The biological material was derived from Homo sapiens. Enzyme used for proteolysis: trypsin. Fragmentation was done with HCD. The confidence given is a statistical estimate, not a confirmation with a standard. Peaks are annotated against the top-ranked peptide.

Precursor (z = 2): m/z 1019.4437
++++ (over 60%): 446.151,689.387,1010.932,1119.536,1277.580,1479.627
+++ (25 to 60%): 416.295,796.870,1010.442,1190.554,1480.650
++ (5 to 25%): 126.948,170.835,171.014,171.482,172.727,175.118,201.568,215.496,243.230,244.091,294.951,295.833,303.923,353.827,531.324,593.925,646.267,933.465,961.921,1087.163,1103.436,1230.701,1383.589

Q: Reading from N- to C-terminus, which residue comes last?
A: Arginine [R].

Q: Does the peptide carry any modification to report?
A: Negative.

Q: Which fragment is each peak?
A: 175.118 -> y1 +R; 416.295 -> y3 +LK; 531.324 -> y4 +D; 689.387 -> y6 +SA; 933.465 -> y8 +ED; 1119.536 -> y10 +GE; 1190.554 -> y11 +A; 1277.580 -> y12 +S; 1479.627 -> y14 +SD; 796.870 -> y15^2 +L; 961.921 -> y18^2 +SNE; 446.151 -> b4; 646.267 -> b6 +LS; 1010.442 -> precursor-H2O^2; 1010.932 -> precursor-NH3^2; 244.091 -> int NE

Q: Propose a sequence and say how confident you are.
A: DSNELSDSAGEEDSADLKR - high, 99%

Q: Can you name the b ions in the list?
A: b4 and b6.

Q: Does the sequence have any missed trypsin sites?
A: Yes, 1: after K18.

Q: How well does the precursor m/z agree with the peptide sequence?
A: Calculation gives m/z 1019.4458, hence an error of -2.1 ppm.